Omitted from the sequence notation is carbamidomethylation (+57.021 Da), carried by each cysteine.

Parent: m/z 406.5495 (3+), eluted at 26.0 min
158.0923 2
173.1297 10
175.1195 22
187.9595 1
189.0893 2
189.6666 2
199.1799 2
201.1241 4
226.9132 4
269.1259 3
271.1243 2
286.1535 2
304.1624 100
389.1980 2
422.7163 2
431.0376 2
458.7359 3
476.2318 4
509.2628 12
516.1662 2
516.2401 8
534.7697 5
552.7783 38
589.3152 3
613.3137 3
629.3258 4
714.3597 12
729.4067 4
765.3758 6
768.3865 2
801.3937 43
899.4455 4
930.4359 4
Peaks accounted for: 175.1195 [y1 +R]; 304.1624 [y2 +E]; 516.2401 [y4 +PD]; 629.3258 [y5 +L]; 458.7359 [y7(2+) +MR]; 509.2628 [y8(2+) +T]; 552.7783 [y9(2+) +S]; 201.1241 [b2 +IS]; 589.3152 [b5 +TMR]; 158.0923 [y1-NH3]; 286.1535 [y2-H2O]; 899.4455 [y7-NH3]; 173.1297 [a2]; 189.0893 [internal ST]; 389.1980 [internal TMR]; 476.2318 [internal STMR]
Top candidate: ISTMRLPDER
Match confidence: very strong
PTMs: none; Formula: C50H88N16O17S; Mass error: +2.7 ppm; Matched intensity: 69%; Backbone bonds with an ion: 7 of 9; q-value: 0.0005; Species: Homo sapiens

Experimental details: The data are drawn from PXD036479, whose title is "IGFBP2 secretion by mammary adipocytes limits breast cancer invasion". Sample origin: Homo sapiens. Conditions of this sample: material: conditioned medium; extract: GFP-trap immunoprecipitation after DTBP cross-linking. Digested with trypsin. MS/MS on Q Exactive HF, fragmentation by HCD.